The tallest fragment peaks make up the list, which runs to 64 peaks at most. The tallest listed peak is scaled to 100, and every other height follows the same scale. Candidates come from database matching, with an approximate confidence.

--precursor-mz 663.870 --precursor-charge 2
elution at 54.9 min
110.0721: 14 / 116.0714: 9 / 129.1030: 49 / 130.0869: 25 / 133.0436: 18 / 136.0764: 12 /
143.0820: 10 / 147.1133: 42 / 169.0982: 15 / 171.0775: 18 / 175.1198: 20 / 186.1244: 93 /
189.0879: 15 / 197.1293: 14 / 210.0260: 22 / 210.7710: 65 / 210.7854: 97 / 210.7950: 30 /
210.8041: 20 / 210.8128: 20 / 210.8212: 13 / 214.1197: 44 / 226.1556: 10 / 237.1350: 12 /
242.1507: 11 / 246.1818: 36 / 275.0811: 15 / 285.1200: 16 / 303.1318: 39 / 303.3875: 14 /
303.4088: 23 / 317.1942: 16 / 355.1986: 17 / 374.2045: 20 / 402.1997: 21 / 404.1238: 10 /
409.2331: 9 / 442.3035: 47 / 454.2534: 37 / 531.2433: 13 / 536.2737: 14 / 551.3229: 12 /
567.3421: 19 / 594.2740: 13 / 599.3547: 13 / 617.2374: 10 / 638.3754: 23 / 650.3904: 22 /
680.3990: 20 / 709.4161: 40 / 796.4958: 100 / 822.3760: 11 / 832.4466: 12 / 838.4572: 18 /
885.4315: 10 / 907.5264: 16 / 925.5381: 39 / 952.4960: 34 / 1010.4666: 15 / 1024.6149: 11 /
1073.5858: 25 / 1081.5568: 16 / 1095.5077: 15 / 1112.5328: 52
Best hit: STNVEPKEPVVK (0.99)
Formula: C58H99N15O20 | Theoretical neutral mass: 1325.7191 Da | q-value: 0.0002
Peak identities: 129.1030 y1-H2O | 130.0869 y1-NH3 | 147.1133 y1 | 171.0775 b2-H2O | 189.0879 b2 | 246.1818 y2 | 285.1200 b3-H2O | 303.1318 b3 | 355.1986 int EPK | 374.2045 a4 | 402.1997 b4 | 442.3035 y4 | 531.2433 b5 | 551.3229 int PKEPV | 650.3904 int PKEPVV | 796.4958 y7 | 885.4315 b8 | 907.5264 y8-H2O | 925.5381 y8 | 1024.6149 y9 | 1081.5568 b10

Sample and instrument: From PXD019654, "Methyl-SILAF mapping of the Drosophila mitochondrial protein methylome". The sample material stems from Drosophila melanogaster. Proteins were cut into peptides with trypsin. How were the ions fragmented? By HCD.